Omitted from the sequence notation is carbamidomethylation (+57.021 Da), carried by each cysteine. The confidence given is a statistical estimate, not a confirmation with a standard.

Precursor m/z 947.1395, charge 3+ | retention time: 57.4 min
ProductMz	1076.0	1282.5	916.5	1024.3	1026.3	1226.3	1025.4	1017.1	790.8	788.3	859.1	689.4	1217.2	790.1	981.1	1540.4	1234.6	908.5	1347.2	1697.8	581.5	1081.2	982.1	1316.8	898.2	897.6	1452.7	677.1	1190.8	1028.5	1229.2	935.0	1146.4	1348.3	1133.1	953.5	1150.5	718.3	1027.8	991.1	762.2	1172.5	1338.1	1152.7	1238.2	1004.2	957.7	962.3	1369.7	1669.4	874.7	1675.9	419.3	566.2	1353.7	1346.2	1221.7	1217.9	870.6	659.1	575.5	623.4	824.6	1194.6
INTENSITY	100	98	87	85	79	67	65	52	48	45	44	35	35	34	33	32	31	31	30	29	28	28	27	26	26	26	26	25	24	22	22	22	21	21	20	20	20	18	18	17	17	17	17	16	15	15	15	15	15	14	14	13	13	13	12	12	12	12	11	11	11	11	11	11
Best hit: M(ox)SLTDLIYAGSNAVAGLTEGAVNDAIEK, 99%
Theoretical neutral mass: 2838.3957 Da
Error: +0.3 ppm
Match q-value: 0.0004
Annotation: y13++ or b6-H2O at 659.1, b6 at 677.1, y6 at 689.4, y7 at 788.3, b16++ at 790.8, y8 at 859.1, b18++ or y9-H2O at 898.2, y19++ at 908.5, y9 at 916.5, y20-H2O++ at 935.0, b8 at 953.5, b19++ at 962.3, b20++ at 991.1, b9 at 1024.3, b21++ at 1026.3, b22++ at 1076.0, b23++ at 1133.1, y11 at 1146.4, b11-H2O at 1150.5, b24++ at 1190.8, b25-H2O++ at 1217.2, b25++ at 1226.3, b12 or b26++ at 1282.5, y13 at 1316.8, b13 at 1353.7, b14 at 1452.7

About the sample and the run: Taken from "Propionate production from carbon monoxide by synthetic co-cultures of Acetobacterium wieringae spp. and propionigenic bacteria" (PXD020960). Species listed for the study: Acetobacterium wieringae and Anaerotignum neopropionicum DSM 3847. The sample: strain: Acetobacterium wieringae strain JM + Anaerotignum neopropionicum DSM 3847; material: cell pellet; treatment: carbon monoxide with 20 mM acetate; medium: basal medium with 1 mM formate, 0.1 g/L yeast extract, 20 mM acetate, CO/N2/CO2 (50:30:20) headspace; time: day 4; extract: SDS lysate, in-gel trypsin digest; fraction: gel slice 2. The proteins underwent trypsin digestion. The measurements used LTQ Orbitrap as the mass spectrometer and CID for fragmentation. The fragment scans are low resolution (about ±0.5 m/z).